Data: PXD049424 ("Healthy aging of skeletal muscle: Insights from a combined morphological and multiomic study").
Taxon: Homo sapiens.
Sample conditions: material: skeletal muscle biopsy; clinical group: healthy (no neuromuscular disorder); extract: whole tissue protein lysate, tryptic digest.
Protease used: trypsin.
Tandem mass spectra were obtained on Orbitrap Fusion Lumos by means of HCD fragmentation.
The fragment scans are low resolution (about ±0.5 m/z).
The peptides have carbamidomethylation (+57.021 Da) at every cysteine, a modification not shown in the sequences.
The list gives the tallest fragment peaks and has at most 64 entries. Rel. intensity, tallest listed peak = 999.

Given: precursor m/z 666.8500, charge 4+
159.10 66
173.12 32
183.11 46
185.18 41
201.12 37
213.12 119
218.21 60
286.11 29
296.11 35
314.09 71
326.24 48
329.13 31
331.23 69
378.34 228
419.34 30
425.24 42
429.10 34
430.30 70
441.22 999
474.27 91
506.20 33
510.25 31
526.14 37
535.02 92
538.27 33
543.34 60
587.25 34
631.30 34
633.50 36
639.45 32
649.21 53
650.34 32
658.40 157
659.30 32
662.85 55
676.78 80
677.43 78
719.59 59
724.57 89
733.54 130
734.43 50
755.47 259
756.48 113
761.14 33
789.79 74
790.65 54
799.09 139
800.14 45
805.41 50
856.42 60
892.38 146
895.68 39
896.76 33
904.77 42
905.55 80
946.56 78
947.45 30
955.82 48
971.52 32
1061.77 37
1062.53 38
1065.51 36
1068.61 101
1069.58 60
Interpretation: EAWDKDKTQIHIMPDTPDIVLAK
ID confidence: 0.99
Mods: none | Chemical formula: C119H190N30O37S | Monoisotopic mass: 2663.3629 Da | Precursor error: +3.0 ppm | Backbone bonds with an ion: 10 of 22
Fragment annotation:
159.10 66 imm. W
173.12 32 a2+
183.11 46 b2-H2O+
185.18 41 n/a
201.12 37 n/a
213.12 119 n/a
218.21 60 y2+
286.11 29 n/a
296.11 35 n/a
314.09 71 n/a
326.24 48 n/a
329.13 31 n/a
331.23 69 y3+
378.34 228 y7++
419.34 30 n/a
425.24 42 n/a
429.10 34 n/a
430.30 70 y4+
441.22 999 n/a
474.27 91 a4+
506.20 33 n/a
510.25 31 n/a
526.14 37 n/a
535.02 92 y10++
538.27 33 n/a
543.34 60 y5+
587.25 34 n/a
631.30 34 n/a
633.50 36 n/a
639.45 32 n/a
649.21 53 n/a
650.34 32 n/a
658.40 157 y6+
659.30 32 y6+ isotope
662.85 55 n/a
676.78 80 b11++
677.43 78 n/a
719.59 59 n/a
724.57 89 b12-H2O++
733.54 130 b12++
734.43 50 n/a
755.47 259 y7+
756.48 113 y7+ isotope
761.14 33 n/a
789.79 74 n/a
790.65 54 n/a
799.09 139 b13++
800.14 45 n/a
805.41 50 n/a
856.42 60 n/a
892.38 146 n/a
895.68 39 n/a
896.76 33 n/a
904.77 42 n/a
905.55 80 n/a
946.56 78 n/a
947.45 30 n/a
955.82 48 n/a
971.52 32 y9+
1061.77 37 n/a
1062.53 38 n/a
1065.51 36 n/a
1068.61 101 y10+
1069.58 60 y10+ isotope